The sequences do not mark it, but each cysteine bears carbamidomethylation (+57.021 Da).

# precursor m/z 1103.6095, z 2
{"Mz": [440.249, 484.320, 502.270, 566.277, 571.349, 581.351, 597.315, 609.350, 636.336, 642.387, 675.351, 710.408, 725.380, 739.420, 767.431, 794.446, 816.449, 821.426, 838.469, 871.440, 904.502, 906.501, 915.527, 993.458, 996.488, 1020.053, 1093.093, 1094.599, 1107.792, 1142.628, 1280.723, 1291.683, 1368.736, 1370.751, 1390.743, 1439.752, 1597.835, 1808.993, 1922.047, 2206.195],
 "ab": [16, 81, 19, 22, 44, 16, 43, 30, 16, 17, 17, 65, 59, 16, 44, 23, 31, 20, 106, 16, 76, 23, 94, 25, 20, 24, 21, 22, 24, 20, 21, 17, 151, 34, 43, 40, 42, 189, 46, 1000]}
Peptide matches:
1. GLDLPITGAPEQVVSSASPVIR (90%)
Precursor mass error: +1.8 ppm
Share of listed intensity explained: 74%
Bonds covered: 12 of 21
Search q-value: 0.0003
Observed mass: 2205.204 Da
Annotation:
440.249: internal-PITGA
484.320: y4
571.349: y5
609.350: b6
636.336: y12²⁺
642.387: y6
710.408: b7
767.431: b8
816.449: y8
838.469: b9
904.502: y18²⁺
915.527: y9
1094.599: prec-H2O²⁺
1142.628: y11
1291.683: b13
1368.736: y13
1390.743: b14
1439.752: y14
1597.835: y16
2206.195: prec

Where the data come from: The proteins underwent trypsin digestion. These spectra were measured on timsTOF Pro.